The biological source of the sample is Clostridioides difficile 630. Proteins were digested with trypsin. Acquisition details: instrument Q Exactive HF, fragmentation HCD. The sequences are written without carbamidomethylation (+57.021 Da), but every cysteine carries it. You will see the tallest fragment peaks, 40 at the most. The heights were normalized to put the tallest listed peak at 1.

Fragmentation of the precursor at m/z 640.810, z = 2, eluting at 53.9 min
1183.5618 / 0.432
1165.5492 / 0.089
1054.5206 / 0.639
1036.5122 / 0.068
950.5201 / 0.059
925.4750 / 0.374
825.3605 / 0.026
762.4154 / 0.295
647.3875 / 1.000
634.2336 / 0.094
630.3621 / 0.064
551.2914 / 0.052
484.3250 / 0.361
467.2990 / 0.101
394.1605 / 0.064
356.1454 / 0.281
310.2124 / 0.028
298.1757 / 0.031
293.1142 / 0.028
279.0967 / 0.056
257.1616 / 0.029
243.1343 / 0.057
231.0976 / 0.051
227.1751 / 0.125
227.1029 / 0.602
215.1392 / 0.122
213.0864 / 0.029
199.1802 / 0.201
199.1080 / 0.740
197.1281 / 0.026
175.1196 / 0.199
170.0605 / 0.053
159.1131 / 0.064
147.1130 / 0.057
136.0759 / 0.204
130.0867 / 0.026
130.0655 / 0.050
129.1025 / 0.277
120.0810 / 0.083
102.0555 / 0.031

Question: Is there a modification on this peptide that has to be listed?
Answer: Modifications to report: none.

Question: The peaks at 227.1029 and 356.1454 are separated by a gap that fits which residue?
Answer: Gap 129.0425: glutamate (E), residue mass 129.0426.

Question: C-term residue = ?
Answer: Arginine, symbol R.

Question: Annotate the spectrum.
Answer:
ion	m/z
y(1)	175.1196
y(4)	484.3250
y(5)	647.3875
y(6)	762.4154
y(7)	925.4750
y(8)	1054.5206
y(9)	1183.5618
b(2)	227.1029
b(3)	356.1454
b(5)	634.2336
y(2)-NH3	257.1616
y(4)-NH3	467.2990
y(5)-NH3	630.3621
y(8)-H2O	1036.5122
y(9)-H2O	1165.5492
a(2)	199.1080
int. YD	279.0967
int. EY	293.1142
int. PLV	310.2124
immonium E	102.0555
immonium Y	136.0759

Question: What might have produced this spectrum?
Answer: PEEYDYPLVR
Certainty: very high
Alternatives: n/a

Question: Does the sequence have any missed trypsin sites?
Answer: There are none.